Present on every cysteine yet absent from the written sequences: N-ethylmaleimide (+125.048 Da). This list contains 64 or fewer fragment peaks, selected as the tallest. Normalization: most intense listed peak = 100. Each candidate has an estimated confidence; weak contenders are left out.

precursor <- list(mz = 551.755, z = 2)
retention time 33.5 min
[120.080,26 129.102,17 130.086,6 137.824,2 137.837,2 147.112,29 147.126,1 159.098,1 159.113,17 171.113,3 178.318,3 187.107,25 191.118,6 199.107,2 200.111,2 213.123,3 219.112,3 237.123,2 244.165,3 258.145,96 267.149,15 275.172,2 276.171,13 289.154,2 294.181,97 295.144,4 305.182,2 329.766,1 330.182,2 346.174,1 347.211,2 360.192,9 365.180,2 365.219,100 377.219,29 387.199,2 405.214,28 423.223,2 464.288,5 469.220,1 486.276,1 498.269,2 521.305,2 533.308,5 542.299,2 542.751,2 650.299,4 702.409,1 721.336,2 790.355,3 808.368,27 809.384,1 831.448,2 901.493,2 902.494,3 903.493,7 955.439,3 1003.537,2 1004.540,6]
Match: FFSATEDGTK (prob. 0.99)
Mods: none | Formula: C49H71N11O18 | Theoretical neutral mass: 1101.4979 Da | Explained intensity: 22% | Precursor neutral mass: 1101.495 Da | Stretches of unproven order: T5-D7, G8-T9
Matched peaks:
120.080 immonium F
129.102 y1-H2O
130.086 y1-NH3
147.112 y1
267.149 a2
295.144 b2
305.182 y3
469.220 y9-H2O++
542.751 precursor-H2O++
650.299 y6
721.336 y7
790.355 y8-H2O
808.368 y8
955.439 y9

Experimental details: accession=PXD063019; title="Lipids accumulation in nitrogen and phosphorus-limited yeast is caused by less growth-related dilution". The study covers Yarrowia lipolytica and Rhodotorula toruloides. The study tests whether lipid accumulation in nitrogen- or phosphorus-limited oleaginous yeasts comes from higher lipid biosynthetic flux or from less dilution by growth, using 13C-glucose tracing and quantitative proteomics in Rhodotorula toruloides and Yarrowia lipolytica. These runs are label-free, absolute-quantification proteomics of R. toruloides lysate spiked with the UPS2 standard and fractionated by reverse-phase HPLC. Conditions of this sample: strain: IFO0880; material: cells; method: label-free data-dependent acquisition, Orbitrap Fusion Lumos. Proteins were cut into peptides with trypsin. Ions fragmented via HCD.